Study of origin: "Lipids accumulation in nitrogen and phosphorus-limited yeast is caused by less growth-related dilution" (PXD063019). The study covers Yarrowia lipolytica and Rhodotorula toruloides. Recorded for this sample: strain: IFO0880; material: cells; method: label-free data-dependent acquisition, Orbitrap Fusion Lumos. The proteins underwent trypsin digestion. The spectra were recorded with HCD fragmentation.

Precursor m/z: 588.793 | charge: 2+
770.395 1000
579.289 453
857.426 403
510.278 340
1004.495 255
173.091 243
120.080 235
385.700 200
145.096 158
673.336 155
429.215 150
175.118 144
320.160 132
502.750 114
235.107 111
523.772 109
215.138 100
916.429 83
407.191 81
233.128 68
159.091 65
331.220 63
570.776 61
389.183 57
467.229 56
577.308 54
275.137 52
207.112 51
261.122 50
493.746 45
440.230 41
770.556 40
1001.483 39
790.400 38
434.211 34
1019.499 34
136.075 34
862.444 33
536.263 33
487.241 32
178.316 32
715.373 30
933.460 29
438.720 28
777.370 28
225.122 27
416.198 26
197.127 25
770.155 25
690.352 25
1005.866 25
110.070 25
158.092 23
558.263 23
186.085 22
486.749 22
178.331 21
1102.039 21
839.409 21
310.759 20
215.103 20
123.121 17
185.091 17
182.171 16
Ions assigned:
mz,ion
175.12,y1 +R
510.28,y4 +PTH
673.34,y5 +Y
770.40,y6 +P
385.70,y6++
857.43,y7 +S
429.22,y7++
1004.50,y8 +F
502.75,y8++
173.09,b2 +TA
320.16,b3 +F
407.19,b4 +S
158.09,y1-NH3
839.41,y7-H2O
493.75,y8-H2O++
389.18,b4-H2O
145.10,a2
185.09,internal SP
207.11,internal FS-CO
233.13,internal PY-CO
235.11,internal FS
261.12,internal PY
110.07,immonium H
120.08,immonium F
136.08,immonium Y
Rank 1: TAFSPYPTHR
P(correct): 99%
Other possibilities: none
Modifications: none
Calculated monoisotopic mass: 1175.5724 Da
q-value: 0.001
Neutral mass: 1175.571 Da